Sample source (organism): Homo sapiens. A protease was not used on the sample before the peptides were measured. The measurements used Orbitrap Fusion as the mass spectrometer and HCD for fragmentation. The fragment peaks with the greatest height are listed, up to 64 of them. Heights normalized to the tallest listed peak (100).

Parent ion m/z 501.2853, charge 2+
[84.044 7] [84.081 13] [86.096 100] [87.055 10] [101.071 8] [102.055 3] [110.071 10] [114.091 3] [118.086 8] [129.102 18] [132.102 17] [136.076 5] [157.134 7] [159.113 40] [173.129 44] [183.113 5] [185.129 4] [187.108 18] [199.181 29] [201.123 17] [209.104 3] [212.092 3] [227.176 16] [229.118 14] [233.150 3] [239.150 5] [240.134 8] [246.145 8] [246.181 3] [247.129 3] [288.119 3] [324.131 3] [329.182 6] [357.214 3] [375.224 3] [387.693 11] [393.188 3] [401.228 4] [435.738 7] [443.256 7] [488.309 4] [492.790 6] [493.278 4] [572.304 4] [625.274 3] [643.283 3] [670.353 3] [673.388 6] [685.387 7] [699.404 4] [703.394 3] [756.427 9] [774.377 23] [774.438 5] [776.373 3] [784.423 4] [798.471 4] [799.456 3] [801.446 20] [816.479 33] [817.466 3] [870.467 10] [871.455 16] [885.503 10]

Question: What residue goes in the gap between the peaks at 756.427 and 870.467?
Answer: The residue mass of asparagine (N) is 114.043, which matches the gap of 114.040.

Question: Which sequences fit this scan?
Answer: SIQKDLANI
Confidence: 0.99

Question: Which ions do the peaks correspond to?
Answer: y1+ at 132.102; y2+ at 246.145; y6+ at 673.388; y7+ at 801.446; y7++ at 401.228; b2+ at 201.123; b3+ at 329.182; b5+ at 572.304; b6+ at 685.387; b7+ at 756.427; b8+ at 870.467; b8++ at 435.738; y1-H2O+ at 114.091; y2-NH3+ at 229.118; y7-NH3+ at 784.423; b2-H2O+ at 183.113; a2+ at 173.129; int(LA-CO) at 157.134; int(LA) at 185.129; int(KDL) at 357.214; Q-NH3 immonium at 84.044; K-NH3 immonium at 84.081; L/I immonium at 86.096; N immonium at 87.055; Q immonium at 101.071

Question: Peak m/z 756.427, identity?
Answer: The ion observed at m/z 756.427 is b7+. It represents the first 7 residues (SIQKDLA), charge 1+.